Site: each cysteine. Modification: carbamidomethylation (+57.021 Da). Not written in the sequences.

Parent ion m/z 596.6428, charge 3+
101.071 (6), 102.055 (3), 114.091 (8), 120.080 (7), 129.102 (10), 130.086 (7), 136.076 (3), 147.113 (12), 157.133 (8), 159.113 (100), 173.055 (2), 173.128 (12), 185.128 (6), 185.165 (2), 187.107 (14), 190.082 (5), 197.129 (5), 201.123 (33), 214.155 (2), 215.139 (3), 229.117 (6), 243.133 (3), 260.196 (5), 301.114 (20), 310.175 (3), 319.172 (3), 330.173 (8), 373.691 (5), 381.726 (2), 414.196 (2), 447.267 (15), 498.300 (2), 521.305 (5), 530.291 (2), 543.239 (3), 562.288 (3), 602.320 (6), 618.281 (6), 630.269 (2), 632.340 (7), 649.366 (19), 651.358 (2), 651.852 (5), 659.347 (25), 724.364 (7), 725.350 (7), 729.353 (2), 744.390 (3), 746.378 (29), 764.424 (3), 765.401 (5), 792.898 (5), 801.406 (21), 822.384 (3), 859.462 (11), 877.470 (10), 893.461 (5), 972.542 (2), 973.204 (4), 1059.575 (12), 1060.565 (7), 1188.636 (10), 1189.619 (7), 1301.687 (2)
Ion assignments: y1 147.113 | y4 447.267 | y5 562.288 | y6 659.347 | y6++ 330.173 | y7 746.378 | y7++ 373.691 | y8 859.462 | y9 972.542 | y10 1059.575 | y10++ 530.291 | y11 1188.636 | y12 1301.687 | y12++ 651.358 | y15++ 801.406 | b2 187.107 | b7 729.353 | y1-H2O 129.102 | y1-NH3 130.086 | y15-NH3++ 792.898 | a2 159.113 | internal-N[Deamidated]G 173.055 | internal-SL-CO 173.128 | internal-SL 201.123 | internal-IE-CO 215.139 | internal-IE 243.133 | internal-N[Deamidated]GQ 301.114 | internal-N[Deamidated]GQI 414.196 | imm. Q 101.071 | imm. E 102.055
Assignment: SVN[Deamidated]GQIESLISPDGSRK
How sure: 55%
Close rivals: SVNGQ[Deamidated]IESLISPDGSRK [45%]
Observed mass: 1786.907 Da

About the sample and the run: Taxon: Homo sapiens. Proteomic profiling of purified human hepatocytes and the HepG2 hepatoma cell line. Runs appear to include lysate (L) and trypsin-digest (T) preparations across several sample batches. Sample details: method: Q Exactive, LC-MS/MS. The protease used was trypsin. Tandem mass spectra were obtained by HCD.